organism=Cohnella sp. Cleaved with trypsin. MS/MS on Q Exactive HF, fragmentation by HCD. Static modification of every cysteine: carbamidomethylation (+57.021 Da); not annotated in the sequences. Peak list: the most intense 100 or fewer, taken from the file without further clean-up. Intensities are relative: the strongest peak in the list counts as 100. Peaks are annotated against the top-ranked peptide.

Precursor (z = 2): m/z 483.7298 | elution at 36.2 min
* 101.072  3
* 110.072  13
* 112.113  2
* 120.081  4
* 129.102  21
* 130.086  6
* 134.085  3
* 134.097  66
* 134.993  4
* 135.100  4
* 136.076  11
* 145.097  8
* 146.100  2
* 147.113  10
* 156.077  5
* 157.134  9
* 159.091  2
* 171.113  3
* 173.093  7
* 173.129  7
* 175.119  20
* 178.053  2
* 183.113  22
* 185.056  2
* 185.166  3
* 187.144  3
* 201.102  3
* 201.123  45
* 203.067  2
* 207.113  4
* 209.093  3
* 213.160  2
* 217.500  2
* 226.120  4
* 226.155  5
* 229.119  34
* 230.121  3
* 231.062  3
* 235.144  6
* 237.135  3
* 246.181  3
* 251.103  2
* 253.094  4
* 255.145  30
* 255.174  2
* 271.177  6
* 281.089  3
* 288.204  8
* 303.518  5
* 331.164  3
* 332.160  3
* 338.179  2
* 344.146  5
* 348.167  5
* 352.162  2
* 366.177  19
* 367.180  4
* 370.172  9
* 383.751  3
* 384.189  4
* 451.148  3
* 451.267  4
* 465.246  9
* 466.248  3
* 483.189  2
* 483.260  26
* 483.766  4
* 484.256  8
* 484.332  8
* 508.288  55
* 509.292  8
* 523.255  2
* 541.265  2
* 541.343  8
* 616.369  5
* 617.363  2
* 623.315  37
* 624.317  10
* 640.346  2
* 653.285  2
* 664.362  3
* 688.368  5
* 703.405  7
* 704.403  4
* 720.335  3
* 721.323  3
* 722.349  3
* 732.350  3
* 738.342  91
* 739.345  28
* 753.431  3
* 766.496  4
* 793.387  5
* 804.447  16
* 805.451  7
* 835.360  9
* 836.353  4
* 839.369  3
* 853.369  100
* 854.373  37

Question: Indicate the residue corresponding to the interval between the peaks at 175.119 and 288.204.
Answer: Gap of 113.085 observed, consistent with residue mass 113.084 for leucine or isoleucine (L/I).

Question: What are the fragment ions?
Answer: 136.076 Y immonium; 175.119 y1; 201.123 a2; 203.067 int(DD-CO); 229.119 b2; 230.121 b2 13C; 231.062 int(DD); 271.177 y2-NH3; 288.204 y2; 344.146 b3; 451.148 int(DDGY); 451.267 y3; 508.288 y4; 509.292 y4 13C; 623.315 y5; 624.317 y5 13C; 720.335 y6-H2O; 721.323 y6-NH3; 738.342 y6; 739.345 y6 13C; 835.360 y7-H2O; 853.369 y7; 854.373 y7 13C

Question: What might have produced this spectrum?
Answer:
#1 LDDDGYIR	confident

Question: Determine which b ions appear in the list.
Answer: b2 and b3.

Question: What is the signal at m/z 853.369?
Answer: The ion at m/z 853.369 is y7, corresponding to the last 7 residues (DDDGYIR), charge 1+.

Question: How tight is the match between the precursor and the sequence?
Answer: The calculated m/z comes out at 483.7300, for an error of -0.4 ppm.

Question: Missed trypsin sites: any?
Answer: No site was missed.